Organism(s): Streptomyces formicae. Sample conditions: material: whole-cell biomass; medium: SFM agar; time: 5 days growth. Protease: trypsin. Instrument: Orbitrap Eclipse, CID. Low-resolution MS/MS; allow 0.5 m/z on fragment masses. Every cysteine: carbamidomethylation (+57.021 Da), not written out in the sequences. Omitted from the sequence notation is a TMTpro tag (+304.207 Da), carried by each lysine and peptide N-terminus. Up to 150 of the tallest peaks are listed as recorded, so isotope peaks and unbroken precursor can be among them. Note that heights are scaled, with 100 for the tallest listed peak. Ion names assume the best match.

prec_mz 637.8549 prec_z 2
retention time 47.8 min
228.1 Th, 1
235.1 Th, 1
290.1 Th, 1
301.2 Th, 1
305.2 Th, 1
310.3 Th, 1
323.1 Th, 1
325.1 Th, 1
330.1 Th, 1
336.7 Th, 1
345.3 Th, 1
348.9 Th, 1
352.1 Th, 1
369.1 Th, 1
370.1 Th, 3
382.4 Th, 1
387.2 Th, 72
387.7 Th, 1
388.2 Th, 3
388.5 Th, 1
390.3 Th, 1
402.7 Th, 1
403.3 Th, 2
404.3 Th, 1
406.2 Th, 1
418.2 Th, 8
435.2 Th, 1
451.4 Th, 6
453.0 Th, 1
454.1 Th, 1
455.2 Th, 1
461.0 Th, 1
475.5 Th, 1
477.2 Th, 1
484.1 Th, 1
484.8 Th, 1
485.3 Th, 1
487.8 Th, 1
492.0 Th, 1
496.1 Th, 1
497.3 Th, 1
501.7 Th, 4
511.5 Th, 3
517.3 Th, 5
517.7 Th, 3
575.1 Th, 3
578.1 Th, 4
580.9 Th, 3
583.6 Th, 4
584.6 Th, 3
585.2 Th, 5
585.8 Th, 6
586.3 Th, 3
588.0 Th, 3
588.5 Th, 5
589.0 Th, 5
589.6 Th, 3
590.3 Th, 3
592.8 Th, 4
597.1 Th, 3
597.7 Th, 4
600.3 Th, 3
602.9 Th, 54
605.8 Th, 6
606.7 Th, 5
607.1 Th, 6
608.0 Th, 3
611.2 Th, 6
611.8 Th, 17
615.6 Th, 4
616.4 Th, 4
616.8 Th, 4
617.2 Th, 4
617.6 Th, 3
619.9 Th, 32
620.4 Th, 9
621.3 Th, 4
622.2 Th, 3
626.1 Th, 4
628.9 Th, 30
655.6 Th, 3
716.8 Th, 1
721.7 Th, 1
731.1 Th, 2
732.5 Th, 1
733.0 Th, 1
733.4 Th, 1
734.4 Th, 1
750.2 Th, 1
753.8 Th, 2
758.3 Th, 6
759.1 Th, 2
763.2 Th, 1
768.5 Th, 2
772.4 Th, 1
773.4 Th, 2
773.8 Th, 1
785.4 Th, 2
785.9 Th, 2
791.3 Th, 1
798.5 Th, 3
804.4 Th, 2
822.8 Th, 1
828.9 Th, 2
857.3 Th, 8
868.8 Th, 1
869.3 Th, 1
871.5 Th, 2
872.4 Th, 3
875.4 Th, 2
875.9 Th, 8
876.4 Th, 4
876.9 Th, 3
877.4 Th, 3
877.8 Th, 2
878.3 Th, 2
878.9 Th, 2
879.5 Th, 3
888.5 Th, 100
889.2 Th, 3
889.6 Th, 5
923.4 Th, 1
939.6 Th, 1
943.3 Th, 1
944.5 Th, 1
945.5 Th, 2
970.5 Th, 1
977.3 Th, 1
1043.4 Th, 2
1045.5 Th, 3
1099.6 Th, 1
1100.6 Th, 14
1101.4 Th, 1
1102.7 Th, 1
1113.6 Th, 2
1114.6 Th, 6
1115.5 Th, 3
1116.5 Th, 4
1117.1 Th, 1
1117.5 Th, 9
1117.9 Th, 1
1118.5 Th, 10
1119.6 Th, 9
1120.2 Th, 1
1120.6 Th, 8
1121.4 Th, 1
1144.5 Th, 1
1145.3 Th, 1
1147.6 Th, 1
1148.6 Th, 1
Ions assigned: 387.2 y(3) +PDR | 758.3 y(7) | 857.3 y(8) +V | 418.2 b(1) +L | 517.3 b(2) +V | 588.5 b(3) +A | 773.4 b(5) +GQ | 888.5 b(6) +D | 1100.6 b(8) +PD | 370.1 y(3)-NH3 | 628.9 prec-H2O++ | 759.1 y(7) 13C
Top candidate: LVAGQDPDR (secure, 98%)
Modified residues: only the fixed ones | Intensity explained: 37% | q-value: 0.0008 | Protein: Acetylornithine deacetylase/Succinyl-diaminopimelate desuccinylase-related deacylase (KY5_5305, A0A291QFT8) | Measured neutral mass: 1273.695 Da | Order not fixed by the main ion series: G4-Q5, P7-D8